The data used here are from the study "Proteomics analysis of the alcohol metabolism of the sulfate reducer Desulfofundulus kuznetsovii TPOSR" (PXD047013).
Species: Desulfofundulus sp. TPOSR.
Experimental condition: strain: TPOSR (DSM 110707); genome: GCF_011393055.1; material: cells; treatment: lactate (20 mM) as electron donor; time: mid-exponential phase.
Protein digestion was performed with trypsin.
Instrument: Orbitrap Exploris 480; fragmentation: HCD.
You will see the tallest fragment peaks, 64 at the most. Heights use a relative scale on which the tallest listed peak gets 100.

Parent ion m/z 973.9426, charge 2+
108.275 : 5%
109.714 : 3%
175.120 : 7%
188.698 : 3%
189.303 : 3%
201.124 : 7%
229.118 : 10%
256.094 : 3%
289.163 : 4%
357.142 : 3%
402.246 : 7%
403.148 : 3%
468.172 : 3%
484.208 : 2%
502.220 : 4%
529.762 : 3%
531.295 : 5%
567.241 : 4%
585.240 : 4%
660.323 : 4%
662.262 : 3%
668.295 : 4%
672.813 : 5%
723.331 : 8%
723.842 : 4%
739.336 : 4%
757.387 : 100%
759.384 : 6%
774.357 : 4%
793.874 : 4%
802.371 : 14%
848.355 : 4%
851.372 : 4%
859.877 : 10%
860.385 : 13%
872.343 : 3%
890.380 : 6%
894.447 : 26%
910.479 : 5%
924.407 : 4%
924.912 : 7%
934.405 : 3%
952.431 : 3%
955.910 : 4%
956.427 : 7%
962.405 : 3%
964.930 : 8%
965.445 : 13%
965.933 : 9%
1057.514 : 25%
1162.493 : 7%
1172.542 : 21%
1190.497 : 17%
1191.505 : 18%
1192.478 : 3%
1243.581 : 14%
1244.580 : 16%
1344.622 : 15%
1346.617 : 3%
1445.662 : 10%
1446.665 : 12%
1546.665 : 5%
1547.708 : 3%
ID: VEDGTTTADYHPEEINR
Posterior probability: 99%
Modified residues: none | Theoretical neutral mass: 1945.8654 Da | Mass error: +2.7 ppm | Intensity explained: 78% | Observed mass: 1945.871 Da
Peak labels:
108.275 : 5% unknown
109.714 : 3% unknown
175.120 : 7% y1
188.698 : 3% unknown
189.303 : 3% unknown
201.124 : 7% a2
229.118 : 10% b2
256.094 : 3% unknown
289.163 : 4% y2
357.142 : 3% unknown
402.246 : 7% y3
403.148 : 3% internal EDGT
468.172 : 3% unknown
484.208 : 2% b5-H2O
502.220 : 4% b5
529.762 : 3% unknown
531.295 : 5% y4
567.241 : 4% unknown
585.240 : 4% b6-H2O
660.323 : 4% y5
662.262 : 3% unknown
668.295 : 4% unknown
672.813 : 5% y11^2+
723.331 : 8% y12^2+
723.842 : 4% unknown
739.336 : 4% unknown
757.387 : 100% y6
759.384 : 6% unknown
774.357 : 4% unknown
793.874 : 4% unknown
802.371 : 14% y14^2+
848.355 : 4% unknown
851.372 : 4% y15-NH3^2+
859.877 : 10% y15^2+
860.385 : 13% y15^2+ M+1
872.343 : 3% unknown
890.380 : 6% b9
894.447 : 26% y7
910.479 : 5% unknown
924.407 : 4% y16^2+
924.912 : 7% y16^2+ M+1
934.405 : 3% unknown
952.431 : 3% unknown
955.910 : 4% unknown
956.427 : 7% unknown
962.405 : 3% unknown
964.930 : 8% p-H2O^2+
965.445 : 13% p-NH3^2+
965.933 : 9% unknown
1057.514 : 25% y8
1162.493 : 7% unknown
1172.542 : 21% y9
1190.497 : 17% b11
1191.505 : 18% b11 M+1
1192.478 : 3% unknown
1243.581 : 14% y10
1244.580 : 16% y10 M+1
1344.622 : 15% y11
1346.617 : 3% unknown
1445.662 : 10% y12
1446.665 : 12% y12 M+1
1546.665 : 5% unknown
1547.708 : 3% unknown